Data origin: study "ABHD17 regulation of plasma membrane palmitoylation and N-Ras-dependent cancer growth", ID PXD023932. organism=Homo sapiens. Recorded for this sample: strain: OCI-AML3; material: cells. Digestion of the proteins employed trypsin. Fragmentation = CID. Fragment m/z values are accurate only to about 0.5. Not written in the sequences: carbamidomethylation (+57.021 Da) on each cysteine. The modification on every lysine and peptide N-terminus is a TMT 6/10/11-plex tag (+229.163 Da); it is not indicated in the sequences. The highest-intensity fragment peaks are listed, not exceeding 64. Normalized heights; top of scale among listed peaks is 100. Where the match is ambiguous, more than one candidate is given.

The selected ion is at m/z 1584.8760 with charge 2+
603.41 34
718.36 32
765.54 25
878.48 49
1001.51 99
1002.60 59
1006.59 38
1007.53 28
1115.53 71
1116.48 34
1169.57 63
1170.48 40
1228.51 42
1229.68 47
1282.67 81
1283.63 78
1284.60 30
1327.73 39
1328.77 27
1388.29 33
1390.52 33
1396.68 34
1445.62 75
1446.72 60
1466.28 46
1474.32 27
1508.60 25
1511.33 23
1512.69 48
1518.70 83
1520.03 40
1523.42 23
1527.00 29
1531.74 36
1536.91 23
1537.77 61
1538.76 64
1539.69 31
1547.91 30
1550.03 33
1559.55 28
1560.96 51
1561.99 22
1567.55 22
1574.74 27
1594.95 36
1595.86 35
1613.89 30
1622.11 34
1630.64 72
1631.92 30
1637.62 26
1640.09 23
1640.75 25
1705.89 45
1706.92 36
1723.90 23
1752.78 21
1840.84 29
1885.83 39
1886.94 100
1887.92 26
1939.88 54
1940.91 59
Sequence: FPQYLQYLYQGPIVLNPWDQVK picked at isotope +1, 80% or FPQYLQYLYQGPIVLN[Deamidated]PWDQVK, 10% or FPQYLQYLYQ[Deamidated]GPIVLNPWDQVK, 5%
From protein: Alpha-S2-casein (CSN1S2, P02663) | Protein's organism: Bos taurus | Measured neutral mass: 3167.737 Da (M+1 peak)
Peak assignments (first sequence):
| m/z | ion |
|---|---|
| 603.41 | y3+ |
| 718.36 | y4+ |
| 765.54 | b4+ |
| 878.48 | b5+ |
| 1001.51 | y6+ |
| 1002.60 | y6+ M+1 |
| 1006.59 | b6+ |
| 1007.53 | b6+ M+1 |
| 1115.53 | y7+ |
| 1116.48 | y7+ M+1 |
| 1169.57 | b7+ |
| 1170.48 | b7+ M+1 |
| 1228.51 | y8+ |
| 1282.67 | b8+ |
| 1283.63 | b8+ M+1 |
| 1327.73 | y9+ |
| 1328.77 | y9+ M+1 |
| 1445.62 | b9+ |
| 1446.72 | b9+ M+1 |
| 1537.77 | y11+ |
| 1538.76 | y11+ M+1 |
| 1594.95 | y12+ |
| 1595.86 | y12+ M+1 |
| 1630.64 | b11+ |
| 1840.84 | b13+ |
| 1885.83 | y14+ |
| 1939.88 | b14+ |
| 1940.91 | b14+ M+1 |